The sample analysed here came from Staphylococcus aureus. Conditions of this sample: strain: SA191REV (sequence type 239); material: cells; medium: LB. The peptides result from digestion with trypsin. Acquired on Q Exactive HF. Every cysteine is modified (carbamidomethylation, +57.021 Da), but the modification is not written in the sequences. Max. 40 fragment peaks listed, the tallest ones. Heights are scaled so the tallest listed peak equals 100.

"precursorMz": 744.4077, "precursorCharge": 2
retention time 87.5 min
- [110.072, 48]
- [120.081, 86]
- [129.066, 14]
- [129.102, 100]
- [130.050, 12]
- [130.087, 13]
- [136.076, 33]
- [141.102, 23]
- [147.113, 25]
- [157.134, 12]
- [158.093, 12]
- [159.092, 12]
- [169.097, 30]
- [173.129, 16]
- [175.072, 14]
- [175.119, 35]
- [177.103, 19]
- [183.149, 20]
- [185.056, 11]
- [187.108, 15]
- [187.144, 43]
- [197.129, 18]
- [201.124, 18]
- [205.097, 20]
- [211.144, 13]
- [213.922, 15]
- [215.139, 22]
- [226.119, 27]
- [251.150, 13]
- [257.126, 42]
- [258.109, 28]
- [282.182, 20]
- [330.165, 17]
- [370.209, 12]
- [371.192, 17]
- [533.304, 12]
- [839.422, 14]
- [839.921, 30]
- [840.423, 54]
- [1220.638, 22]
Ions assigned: 147.113 y1 +K; 169.097 b2 +AP; 282.182 b3 +L; 129.102 y1-18; 130.087 y1-17; 141.102 a2; 159.092 imm(W)
Candidate: APLATSASIWETIK (confidence 30%); APIATSASIWETIK (confidence 30%)
The sequence fits with Ile and with Leu.
Measured neutral mass: 1486.801 Da